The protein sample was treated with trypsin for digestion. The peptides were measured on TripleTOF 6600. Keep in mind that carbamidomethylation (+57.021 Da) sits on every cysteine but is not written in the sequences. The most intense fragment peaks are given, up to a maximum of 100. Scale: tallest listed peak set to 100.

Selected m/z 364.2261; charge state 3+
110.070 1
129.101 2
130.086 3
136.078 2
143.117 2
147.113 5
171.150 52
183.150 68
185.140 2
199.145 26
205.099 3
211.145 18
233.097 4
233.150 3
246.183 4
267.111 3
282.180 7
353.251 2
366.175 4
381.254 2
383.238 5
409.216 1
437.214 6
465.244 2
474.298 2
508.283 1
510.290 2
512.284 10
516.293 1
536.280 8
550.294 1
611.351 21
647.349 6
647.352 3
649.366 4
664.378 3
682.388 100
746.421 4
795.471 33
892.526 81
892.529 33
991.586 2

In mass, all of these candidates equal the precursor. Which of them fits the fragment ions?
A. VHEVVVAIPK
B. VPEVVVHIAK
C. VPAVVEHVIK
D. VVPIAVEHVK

Answer: D

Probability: 99%
Fragment assignments:
- immonium H, 110.070
- y1-H2O, 129.101
- y1-NH3, 130.086
- y1, 147.113
- a2, 171.150
- PI-CO internal, 183.150
- b2, 199.145
- PI internal, 211.145
- y2, 246.183
- EH internal, 267.111
- PIA internal, 282.180
- VEH internal, 366.175
- y3, 383.238
- AVEH internal, 437.214
- VEHV internal, 465.244
- PIAVE internal, 510.290
- y4, 512.284
- y5, 611.351
- PIAVEH internal, 647.352
- y6-H2O, 664.378
- y6, 682.388
- y7, 795.471
- y8, 892.526
- y9, 991.586